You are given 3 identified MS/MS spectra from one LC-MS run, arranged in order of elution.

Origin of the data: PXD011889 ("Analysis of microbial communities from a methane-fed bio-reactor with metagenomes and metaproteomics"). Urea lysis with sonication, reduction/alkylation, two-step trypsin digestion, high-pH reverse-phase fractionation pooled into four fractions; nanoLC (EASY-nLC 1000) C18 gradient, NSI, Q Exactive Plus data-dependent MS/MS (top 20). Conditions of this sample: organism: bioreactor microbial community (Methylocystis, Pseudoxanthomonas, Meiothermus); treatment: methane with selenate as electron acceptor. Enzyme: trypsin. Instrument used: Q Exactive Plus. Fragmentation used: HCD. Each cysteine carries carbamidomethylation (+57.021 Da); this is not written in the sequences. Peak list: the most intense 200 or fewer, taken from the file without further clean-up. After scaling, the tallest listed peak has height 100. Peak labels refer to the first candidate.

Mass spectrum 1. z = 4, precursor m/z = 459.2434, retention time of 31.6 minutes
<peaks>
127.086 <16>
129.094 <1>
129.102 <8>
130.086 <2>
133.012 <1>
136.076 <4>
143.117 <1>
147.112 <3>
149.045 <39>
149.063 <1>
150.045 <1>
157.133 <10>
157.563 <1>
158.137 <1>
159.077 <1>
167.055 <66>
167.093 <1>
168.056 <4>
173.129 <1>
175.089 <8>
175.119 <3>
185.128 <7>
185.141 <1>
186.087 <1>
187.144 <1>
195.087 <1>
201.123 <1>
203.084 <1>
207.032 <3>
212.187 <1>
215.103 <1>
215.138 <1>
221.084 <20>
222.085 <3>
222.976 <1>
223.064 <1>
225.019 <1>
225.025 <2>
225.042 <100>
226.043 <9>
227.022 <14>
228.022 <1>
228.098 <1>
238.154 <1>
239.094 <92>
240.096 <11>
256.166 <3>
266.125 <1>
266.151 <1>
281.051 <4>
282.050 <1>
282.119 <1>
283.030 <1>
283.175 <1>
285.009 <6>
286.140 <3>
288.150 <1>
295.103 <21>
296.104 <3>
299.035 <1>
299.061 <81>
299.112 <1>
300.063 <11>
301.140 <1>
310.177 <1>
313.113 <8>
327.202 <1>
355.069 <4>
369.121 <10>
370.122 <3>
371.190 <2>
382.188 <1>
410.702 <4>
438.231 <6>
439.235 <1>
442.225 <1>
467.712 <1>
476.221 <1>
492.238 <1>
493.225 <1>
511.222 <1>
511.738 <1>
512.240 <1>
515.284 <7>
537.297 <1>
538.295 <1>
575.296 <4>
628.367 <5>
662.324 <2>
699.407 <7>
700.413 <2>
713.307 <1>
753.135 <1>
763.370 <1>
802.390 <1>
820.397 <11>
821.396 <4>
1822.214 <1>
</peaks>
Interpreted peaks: 147.11 = y1 +K, 310.18 = y2 +Y, 438.23 = y4 +GA, 575.30 = y5 +H, 288.15 = y5++, 662.32 = y6 +S, 763.37 = y7 +T, 382.19 = y7++, 820.40 = y8 +G, 410.70 = y8++, 476.22 = y9++ +M, 511.74 = y10++ +A, 515.28 = b5, 628.37 = b6 +L, 699.41 = b7 +A, 129.10 = y1-H2O, 130.09 = y1-NH3, 802.39 = y8-H2O, 467.71 = y9-NH3++, 136.08 = imm Y, 439.24 = y4 iso1, 512.24 = y10++ iso1, 700.41 = b7 iso1, 821.40 = y8 iso1
Best hit: TKVDALAIAMGTSHGAYK
P(correct): 90%

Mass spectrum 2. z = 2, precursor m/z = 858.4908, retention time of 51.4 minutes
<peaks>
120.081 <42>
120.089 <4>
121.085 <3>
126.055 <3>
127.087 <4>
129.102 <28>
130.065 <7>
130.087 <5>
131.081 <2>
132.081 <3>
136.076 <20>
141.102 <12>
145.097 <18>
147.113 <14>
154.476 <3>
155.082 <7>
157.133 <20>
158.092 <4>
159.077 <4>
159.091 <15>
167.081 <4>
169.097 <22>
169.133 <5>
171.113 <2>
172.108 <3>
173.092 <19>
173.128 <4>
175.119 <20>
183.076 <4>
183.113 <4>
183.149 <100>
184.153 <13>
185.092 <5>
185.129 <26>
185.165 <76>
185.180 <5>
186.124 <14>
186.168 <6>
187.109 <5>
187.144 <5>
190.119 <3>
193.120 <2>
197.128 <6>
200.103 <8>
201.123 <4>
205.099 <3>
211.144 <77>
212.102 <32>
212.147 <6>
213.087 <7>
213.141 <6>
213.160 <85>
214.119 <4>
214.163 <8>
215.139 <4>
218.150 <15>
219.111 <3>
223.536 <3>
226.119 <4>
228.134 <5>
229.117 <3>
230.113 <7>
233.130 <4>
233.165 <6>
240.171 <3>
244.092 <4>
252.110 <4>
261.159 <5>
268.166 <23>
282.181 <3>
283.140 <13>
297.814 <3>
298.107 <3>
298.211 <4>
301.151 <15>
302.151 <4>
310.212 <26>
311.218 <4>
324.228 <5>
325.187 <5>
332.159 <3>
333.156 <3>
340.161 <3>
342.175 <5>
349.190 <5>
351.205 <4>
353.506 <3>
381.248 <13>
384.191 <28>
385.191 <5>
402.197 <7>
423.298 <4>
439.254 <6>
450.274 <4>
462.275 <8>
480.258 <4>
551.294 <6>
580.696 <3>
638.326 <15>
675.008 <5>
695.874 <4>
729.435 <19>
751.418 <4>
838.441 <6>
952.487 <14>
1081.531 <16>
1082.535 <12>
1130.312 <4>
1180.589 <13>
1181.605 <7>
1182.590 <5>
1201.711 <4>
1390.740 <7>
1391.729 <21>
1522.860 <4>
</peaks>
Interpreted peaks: 175.12 = y1 +R, 480.26 = y4 +SAF, 551.29 = y5 +A, 638.33 = y6 +S, 751.42 = y7 +I, 838.44 = y8 +S, 952.49 = y9 +N, 1081.53 = y10 +E, 1180.59 = y11 +V, 1390.74 = y13 +PI, 695.87 = y13++, 213.16 = b2 +VL, 423.30 = b4 +LP, 158.09 = y1-NH3, 185.17 = a2, 212.10 = int. ASA-H2O, 230.11 = int. ASA, 310.21 = int. PIV, 324.23 = int. LLP, 402.20 = int. NSIS, 439.25 = int. PIVE, 120.08 = imm F, 121.09 = imm F iso1, 186.17 = a2 iso1, 214.16 = b2 iso1, 311.22 = int. PIV iso1, 1082.54 = y10 iso1
Best hit: VLLPIVENSISASAFR
P(correct): 99%

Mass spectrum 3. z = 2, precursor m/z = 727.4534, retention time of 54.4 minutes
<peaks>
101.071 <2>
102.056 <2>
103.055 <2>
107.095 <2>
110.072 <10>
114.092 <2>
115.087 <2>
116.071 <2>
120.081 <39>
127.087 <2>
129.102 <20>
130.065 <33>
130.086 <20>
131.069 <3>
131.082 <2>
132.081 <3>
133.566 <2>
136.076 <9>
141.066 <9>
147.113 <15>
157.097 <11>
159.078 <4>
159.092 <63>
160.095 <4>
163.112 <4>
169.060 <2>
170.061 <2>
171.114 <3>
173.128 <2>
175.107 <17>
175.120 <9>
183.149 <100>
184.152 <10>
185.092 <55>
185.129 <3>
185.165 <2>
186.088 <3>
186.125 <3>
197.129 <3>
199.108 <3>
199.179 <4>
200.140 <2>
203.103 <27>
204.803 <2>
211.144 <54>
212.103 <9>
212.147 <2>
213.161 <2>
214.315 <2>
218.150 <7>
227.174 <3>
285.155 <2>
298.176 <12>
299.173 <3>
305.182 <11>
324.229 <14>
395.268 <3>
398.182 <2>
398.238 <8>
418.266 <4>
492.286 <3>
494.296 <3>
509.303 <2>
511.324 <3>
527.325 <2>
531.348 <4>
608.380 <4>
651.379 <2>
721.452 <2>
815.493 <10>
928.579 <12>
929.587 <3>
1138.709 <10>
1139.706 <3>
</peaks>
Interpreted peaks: 147.11 = y1 +K, 218.15 = y2 +A, 305.18 = y3 +S, 418.27 = y4 +L, 531.35 = y5 +L, 815.49 = y8 +ANV, 928.58 = y9 +L, 1138.71 = y11 +PI, 203.10 = b2 +TT, 129.10 = y1-H2O, 130.09 = y1-NH3, 200.14 = y2-H2O, 185.09 = b2-H2O, 298.18 = b3-H2O, 175.11 = a2, 285.16 = int. ANV, 299.17 = int. LAN, 324.23 = int. IPI, 395.27 = int. PILA, 398.24 = int. LANV, 608.38 = int. PILANV, 929.59 = y9 iso1, 1139.71 = y11 iso1
Best hit: TTIPILANVLLSAK
P(correct): 99%